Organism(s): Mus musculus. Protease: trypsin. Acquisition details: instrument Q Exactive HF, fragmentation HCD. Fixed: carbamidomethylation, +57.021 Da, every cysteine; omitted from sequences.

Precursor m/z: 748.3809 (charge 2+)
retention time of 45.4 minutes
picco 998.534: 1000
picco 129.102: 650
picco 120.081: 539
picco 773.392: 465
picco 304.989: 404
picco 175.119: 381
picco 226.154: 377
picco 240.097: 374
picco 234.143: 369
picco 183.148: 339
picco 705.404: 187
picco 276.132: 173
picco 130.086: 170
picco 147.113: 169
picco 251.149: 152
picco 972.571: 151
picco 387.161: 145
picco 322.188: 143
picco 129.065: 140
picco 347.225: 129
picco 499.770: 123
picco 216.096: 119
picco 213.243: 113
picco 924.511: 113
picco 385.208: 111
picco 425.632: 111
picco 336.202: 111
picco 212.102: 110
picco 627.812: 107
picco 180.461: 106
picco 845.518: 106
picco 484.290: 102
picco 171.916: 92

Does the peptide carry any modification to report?
Yes, cyclisation to pyroglutamate on the N-terminus.

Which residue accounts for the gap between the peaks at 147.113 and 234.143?
The separation is 87.030, consistent with serine (S) at residue mass 87.032.

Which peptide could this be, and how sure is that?
#1 [Gln->pyro-Glu]-QQFQQQQLHLSK - 0.99

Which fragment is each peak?
147.113: y1
234.143: y2
347.225: y3
484.290: y4
240.097: b2
387.161: b3
129.102: y1-H2O
130.086: y1-NH3
212.102: a2
120.081: imm F

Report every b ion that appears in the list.
b2 and b3.

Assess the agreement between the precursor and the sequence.
The theoretical value, m/z 748.3862, yields a relative error of -7.1 ppm.

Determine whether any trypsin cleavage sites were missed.
There are none.

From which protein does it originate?
Histone deacetylase 4 (Hdac4, Q6NZM9), residues 493 to 504.